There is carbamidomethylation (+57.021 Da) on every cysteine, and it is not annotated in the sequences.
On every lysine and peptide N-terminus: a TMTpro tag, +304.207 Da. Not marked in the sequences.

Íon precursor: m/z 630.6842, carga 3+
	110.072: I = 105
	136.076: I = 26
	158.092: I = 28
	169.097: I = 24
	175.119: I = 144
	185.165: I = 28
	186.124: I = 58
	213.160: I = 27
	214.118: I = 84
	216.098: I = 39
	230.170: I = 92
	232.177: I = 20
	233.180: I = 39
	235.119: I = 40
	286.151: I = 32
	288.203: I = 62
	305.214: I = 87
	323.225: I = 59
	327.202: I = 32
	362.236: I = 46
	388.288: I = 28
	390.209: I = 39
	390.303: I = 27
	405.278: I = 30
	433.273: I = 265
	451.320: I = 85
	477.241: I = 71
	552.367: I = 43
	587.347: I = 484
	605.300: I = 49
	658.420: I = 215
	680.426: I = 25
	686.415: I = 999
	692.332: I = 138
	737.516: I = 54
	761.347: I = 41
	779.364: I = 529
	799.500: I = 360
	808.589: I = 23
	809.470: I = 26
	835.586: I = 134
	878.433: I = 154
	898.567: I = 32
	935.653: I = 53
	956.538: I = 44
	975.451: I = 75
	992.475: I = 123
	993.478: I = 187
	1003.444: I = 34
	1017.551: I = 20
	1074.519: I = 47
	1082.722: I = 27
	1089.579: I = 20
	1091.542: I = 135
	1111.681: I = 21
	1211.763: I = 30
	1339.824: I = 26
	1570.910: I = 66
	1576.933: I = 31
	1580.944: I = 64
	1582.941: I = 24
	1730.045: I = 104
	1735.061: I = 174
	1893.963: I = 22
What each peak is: 175.119: y1, 390.209: y3, 477.241: y4, 605.300: y5, 692.332: y6, 779.364: y7, 878.433: y8, 992.475: y9, 1091.542: y10, 362.236: b1, 433.273: b2, 587.347: b4, 686.415: b5, 799.500: b6, 898.567: b7, 1111.681: b9, 158.092: y1-NH3, 286.151: y2-NH3, 761.347: y7-H2O, 975.451: y9-NH3, 1074.519: y10-NH3, 405.278: a2, 658.420: a5, 169.097: int. AP, 185.165: int. VI-CO, 186.124: int. VN-CO, 213.160: int. VI, 214.118: int. VN, 216.098: int. SQ, 327.202: int. IVN, 305.214: tag ion
Best match: GAPGVIVNVSSQSSQR
P(correct): 0.99
Mods: only the fixed ones; Theoretical neutral mass: 1889.0291 Da; Precursor mass error: +0.9 ppm; Neutral mass: 1889.031 Da; Order not shown by the fragments: P3-G4, S14-Q15

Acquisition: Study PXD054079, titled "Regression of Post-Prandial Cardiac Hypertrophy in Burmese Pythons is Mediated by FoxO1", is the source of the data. The sample material stems from Python bivittatus. Experimental condition: material: heart ventricle tissue; mixed: pooled feeding timepoints (TMT multiplex). Proteins were subjected to digestion with trypsin. Mass spectrometer used: Q Exactive HF-X. Note that fragments of known charge are reported as if singly charged.